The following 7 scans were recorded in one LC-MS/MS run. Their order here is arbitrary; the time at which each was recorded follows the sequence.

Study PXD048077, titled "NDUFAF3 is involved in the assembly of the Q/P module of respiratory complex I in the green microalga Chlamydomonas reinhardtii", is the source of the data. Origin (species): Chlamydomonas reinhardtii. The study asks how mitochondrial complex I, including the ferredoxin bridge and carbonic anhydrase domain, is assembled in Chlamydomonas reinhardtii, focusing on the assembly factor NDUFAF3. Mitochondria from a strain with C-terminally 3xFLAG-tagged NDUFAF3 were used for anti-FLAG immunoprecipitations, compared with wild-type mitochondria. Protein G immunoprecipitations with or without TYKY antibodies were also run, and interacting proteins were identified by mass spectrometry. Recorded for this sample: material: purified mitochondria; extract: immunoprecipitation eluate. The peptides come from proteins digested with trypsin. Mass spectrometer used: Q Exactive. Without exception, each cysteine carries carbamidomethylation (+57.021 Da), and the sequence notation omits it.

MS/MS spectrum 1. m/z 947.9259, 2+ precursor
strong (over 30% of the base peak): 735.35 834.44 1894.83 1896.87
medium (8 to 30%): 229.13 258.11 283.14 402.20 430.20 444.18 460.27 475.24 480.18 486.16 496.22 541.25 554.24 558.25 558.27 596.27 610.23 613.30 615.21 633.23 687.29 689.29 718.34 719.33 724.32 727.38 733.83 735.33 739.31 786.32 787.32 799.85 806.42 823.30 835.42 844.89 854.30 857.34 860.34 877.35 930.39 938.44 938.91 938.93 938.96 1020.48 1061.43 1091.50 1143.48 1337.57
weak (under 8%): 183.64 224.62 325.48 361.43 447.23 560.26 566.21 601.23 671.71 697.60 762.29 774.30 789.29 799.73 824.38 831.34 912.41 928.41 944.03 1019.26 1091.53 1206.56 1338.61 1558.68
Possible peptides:
* ATQEQMDAADVPYHYR	99%
Fragment annotation: 283.14 -> b3-H2O | 402.20 -> a4 | 430.20 -> b4 | 475.24 -> y3 | 558.25 -> b5 | 689.29 -> b6 | 718.34 -> y5-NH3 | 724.32 -> y12-H2O++ | 735.35 -> y5 | 786.32 -> b7-H2O | 834.44 -> y6 | 857.34 -> b8-H2O | 912.41 -> y15++ | 938.91 -> parent-H2O++ | 1020.48 -> y8 | 1061.43 -> b10 | 1091.53 -> y9 | 1143.48 -> b11-NH3 | 1206.56 -> y10 | 1337.57 -> y11 | 1894.83 -> parent
Elution time: 26.2 minutes

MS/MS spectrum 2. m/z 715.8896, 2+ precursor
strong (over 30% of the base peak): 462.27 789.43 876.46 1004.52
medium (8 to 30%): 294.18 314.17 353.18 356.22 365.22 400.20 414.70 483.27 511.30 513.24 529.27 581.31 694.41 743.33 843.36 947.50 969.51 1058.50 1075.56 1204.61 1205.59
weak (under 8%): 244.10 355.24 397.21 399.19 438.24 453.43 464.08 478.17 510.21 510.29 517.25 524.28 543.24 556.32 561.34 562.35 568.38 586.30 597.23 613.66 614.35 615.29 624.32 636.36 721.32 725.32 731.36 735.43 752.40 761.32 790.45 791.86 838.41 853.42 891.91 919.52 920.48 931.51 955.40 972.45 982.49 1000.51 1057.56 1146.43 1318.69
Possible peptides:
* LLEAGASPMVPAFK	99%
Fragment annotation: 294.18 -> y2 | 314.17 -> internal LEA | 356.22 -> b3 | 365.22 -> y3 | 462.27 -> y4 | 529.27 -> y11-H2O++ | 561.34 -> y5 | 789.43 -> y7 | 876.46 -> y8 | 947.50 -> y9 | 969.51 -> b10 | 1004.52 -> y10 | 1057.56 -> y11-H2O | 1075.56 -> y11 | 1204.61 -> y12
Elution time: 56.7 minutes

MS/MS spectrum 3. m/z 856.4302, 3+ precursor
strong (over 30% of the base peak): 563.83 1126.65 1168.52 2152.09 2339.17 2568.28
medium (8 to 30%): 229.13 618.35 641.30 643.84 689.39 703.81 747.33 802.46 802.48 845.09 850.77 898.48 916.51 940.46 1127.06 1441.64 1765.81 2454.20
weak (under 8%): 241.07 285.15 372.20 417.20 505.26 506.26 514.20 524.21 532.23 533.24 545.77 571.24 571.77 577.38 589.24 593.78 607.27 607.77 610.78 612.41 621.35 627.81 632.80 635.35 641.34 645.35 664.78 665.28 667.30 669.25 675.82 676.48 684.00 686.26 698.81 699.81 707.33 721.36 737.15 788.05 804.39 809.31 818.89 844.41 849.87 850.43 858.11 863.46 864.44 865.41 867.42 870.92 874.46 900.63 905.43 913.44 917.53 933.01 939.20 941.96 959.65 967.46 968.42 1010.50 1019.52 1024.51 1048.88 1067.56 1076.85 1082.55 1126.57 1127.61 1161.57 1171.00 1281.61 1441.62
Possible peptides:
* LDSTDGNAGHSLLCPINLAIVSGDK	99%
Fragment annotation: 417.20 -> b4 | 505.26 -> y5 | 532.23 -> b5 | 563.83 -> y11++ | 571.24 -> b6-H2O | 589.24 -> b6 | 618.35 -> y6 | 632.80 -> b13-NH3++ | 641.30 -> b13++ | 643.84 -> y12++ | 686.26 -> b7-NH3 | 689.39 -> y7 | 802.46 -> y8 | 850.43 -> parent-H2O+++ | 850.77 -> parent-NH3+++ | 916.51 -> y9 | 933.01 -> y18++ | 968.42 -> b10 | 1126.57 -> y22++ | 1126.65 -> y11 | 1127.06 -> y22++ M+1 | 1161.57 -> y23-NH3++ | 1168.52 -> b12 | 1281.61 -> b13 | 1441.64 -> b14 | 1765.81 -> b17 | 2339.17 -> y23 | 2454.20 -> y24
Elution time: 67.6 minutes

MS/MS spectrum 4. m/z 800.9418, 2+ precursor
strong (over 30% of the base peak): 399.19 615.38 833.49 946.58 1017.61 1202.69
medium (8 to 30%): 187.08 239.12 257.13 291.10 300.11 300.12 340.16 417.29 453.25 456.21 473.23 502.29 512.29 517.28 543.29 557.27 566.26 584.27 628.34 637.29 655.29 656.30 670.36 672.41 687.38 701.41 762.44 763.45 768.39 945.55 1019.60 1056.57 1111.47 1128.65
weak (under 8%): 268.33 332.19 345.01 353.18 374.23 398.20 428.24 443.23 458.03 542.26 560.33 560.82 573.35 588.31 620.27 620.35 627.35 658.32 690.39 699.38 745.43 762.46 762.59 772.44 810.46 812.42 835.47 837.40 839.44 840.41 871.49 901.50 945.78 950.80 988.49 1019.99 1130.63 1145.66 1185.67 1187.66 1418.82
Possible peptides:
* (+42.01)-AADVGQALAFLQQVK	99%
Fragment annotation: 300.12 -> b3 | 374.23 -> y3 | 399.19 -> b4 | 456.21 -> b5 | 502.29 -> y4 | 517.28 -> internal FLQQ | 566.26 -> b6-H2O | 584.27 -> b6 | 615.38 -> y5 | 637.29 -> b7-H2O | 655.29 -> b7 | 745.43 -> y6-NH3 | 762.44 -> y6 | 768.39 -> b8 | 833.49 -> y7 | 839.44 -> b9 | 946.58 -> y8 | 1017.61 -> y9 | 1128.65 -> y10-NH3 | 1145.66 -> y10 | 1185.67 -> y11-NH3 | 1202.69 -> y11
Elution time: 77.4 minutes

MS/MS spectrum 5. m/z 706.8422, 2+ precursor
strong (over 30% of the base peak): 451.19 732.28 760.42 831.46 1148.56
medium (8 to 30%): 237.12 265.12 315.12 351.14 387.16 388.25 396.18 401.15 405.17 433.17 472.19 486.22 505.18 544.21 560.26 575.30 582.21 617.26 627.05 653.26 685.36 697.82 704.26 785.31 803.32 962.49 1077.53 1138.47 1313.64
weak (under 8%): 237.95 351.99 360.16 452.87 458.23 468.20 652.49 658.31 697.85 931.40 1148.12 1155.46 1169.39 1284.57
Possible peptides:
* TYADMAGEEVAKK	99%
Fragment annotation: 237.12 -> a2 | 265.12 -> b2 | 433.17 -> b4-H2O | 451.19 -> b4 | 653.26 -> b6 | 760.42 -> y7 | 831.46 -> y8 | 962.49 -> y9 | 1077.53 -> y10 | 1138.47 -> b11 | 1148.56 -> y11
Elution time: 16.5 minutes

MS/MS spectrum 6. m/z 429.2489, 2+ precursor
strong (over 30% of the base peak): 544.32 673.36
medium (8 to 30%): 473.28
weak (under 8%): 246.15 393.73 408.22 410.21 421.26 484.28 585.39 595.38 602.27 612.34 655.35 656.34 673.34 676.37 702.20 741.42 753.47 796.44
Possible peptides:
* ALEAVQAR	99%
Fragment annotation: 246.15 -> y2 | 393.73 -> y7++ | 473.28 -> y4 | 484.28 -> b5 | 544.32 -> y5 | 612.34 -> b6 | 655.35 -> y6-H2O | 656.34 -> y6-NH3 | 673.36 -> y6
Elution time: 13.2 minutes

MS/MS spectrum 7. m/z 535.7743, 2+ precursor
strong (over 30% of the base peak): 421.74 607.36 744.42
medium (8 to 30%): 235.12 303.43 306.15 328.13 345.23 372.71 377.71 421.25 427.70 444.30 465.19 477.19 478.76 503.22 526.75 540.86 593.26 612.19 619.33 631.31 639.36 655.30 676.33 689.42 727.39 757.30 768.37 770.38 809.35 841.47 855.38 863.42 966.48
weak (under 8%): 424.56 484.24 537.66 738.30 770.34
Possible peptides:
* NDPHYVGLR	99%
Fragment annotation: 345.23 -> y3 | 372.71 -> y6++ | 444.30 -> y4 | 478.76 -> y8++ | 607.36 -> y5 | 727.39 -> y6-NH3 | 744.42 -> y6 | 841.47 -> y7
Elution time: 15.4 minutes